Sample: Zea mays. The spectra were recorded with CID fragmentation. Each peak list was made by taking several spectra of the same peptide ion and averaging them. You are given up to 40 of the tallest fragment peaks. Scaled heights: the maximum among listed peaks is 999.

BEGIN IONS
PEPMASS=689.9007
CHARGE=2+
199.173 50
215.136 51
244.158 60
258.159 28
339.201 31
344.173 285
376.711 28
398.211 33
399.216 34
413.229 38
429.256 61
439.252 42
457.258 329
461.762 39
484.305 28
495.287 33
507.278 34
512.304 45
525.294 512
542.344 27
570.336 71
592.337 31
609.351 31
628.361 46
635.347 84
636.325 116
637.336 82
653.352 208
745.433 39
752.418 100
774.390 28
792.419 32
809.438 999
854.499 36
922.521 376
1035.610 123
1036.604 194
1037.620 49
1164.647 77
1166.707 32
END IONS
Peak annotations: 244.158 [y2 +PK], 525.294 [y5 +PPS], 653.352 [y6 +Q], 752.418 [y7 +V], 376.711 [y7(2+)], 809.438 [y8 +G], 922.521 [y9 +I], 461.762 [y9(2+)], 1035.610 [y10 +L], 1164.647 [y11 +E], 215.136 [b2 +TL], 344.173 [b3 +E], 457.258 [b4 +L], 570.336 [b5 +I], 854.499 [b8 +GVQ], 507.278 [y5-H2O], 635.347 [y6-H2O], 636.325 [y6-NH3], 792.419 [y8-NH3], 439.252 [b4-H2O], 609.351 [b6-H2O], 542.344 [a5], 413.229 [int ELIG], 637.336 [y6-NH3 iso1]
Matches:
- TLELIGVQPPSPK (confidence 0.99)
Chemical formula: C63H107N15O19
Monoisotopic mass: 1377.7868 Da
Bonds covered: 8 of 12
Order taken from the database: T1-L2, P9-S11, P12-K13